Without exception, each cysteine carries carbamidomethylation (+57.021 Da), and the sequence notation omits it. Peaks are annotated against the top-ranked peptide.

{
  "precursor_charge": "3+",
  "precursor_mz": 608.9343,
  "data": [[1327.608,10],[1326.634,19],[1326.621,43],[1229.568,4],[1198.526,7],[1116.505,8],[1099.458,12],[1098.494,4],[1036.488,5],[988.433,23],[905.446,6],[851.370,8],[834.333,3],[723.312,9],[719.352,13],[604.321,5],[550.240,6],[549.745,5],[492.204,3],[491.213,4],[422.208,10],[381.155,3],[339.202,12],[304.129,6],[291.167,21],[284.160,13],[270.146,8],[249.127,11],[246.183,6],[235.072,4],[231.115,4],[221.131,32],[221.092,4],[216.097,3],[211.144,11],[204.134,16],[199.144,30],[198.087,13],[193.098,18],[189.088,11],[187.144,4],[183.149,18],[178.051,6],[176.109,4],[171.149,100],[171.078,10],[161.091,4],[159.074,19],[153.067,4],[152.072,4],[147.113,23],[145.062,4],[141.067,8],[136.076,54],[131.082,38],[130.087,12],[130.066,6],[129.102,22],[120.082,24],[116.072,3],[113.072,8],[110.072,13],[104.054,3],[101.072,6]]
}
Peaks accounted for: {"y1 +K": 147.11, "y2 +V": 246.18, "y9": 1198.53, "b2 +AS": 159.07, "b3 +G": 216.10, "y1-18": 129.10, "y1-17": 130.09, "b2-18": 141.07, "b3-18": 198.09, "a2": 131.08, "imm(M)": 104.05, "imm(H)": 110.07, "imm(F)": 120.08, "imm(Y)": 136.08}
Match: ASGYTFTDYAM(ox)HW(diox)VK
Posterior probability: 35%
Alternative assignments: something unlisted 65%
Precursor neutral mass: 1823.781 Da

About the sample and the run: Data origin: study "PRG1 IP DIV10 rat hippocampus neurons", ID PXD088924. Sample source (organism): Rattus norvegicus. Sample details: material: primary hippocampal neurons, immunoprecipitate; time: 10 days in vitro. The digest was prepared with trypsin. The mass spectrometer used for acquisition was Q Exactive HF-X. Fragment peaks have been charge-reduced to 1+ wherever their charge could be determined.